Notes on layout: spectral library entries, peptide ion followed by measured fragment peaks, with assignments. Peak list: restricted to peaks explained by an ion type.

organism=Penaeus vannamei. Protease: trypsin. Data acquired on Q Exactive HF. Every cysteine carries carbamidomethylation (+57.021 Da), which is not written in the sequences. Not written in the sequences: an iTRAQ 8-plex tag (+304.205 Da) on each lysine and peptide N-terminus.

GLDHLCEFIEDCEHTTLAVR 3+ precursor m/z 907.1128
110.071	57	imm(H)
175.119	100	y1
364.204	53	b4 2+
500.761	34	b6 2+
559.356	86	y5
565.282	69	b7 2+
590.342	62	b3
638.818	51	b8 2+
660.405	28	y6
727.406	38	b4
797.470	24	y7
1086.546	20	y9
1201.568	23	y10
1330.604	36	y11
Estimated confidence: 98%

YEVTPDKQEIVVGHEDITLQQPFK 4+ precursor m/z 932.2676
101.071	6	imm(Q)
110.071	26	imm(H)
136.075	9	imm(Y)
157.096	6	int. VG
348.222	15	y3 2+
439.154	8	int. GHED
451.315	49	y1
468.273	17	b1
597.313	11	b2
598.390	14	y2
695.437	100	y3
778.425	9	b15 3+
797.433	10	b4
806.473	21	y4-NH3
816.765	58	b16 3+
823.492	12	y4
849.956	10	b9 2+
854.463	15	b17 3+
888.146	12	b18 3+
906.508	13	b10 2+
934.525	12	y5-NH3
951.561	9	y5
956.041	13	b11 2+
968.527	10	b20 3+
1005.573	13	b12 2+
1009.507	11	b6
1034.079	9	b13 2+
1165.694	6	y7
Estimated confidence: 99%

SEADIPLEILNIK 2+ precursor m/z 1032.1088
392.244	13	b1
451.316	81	y1
521.287	17	b2
564.405	15	y2
592.327	15	b3
678.449	13	y3
707.352	100	b4
820.437	64	b5
1159.614	17	b8
1243.800	25	y8
Estimated confidence: 99%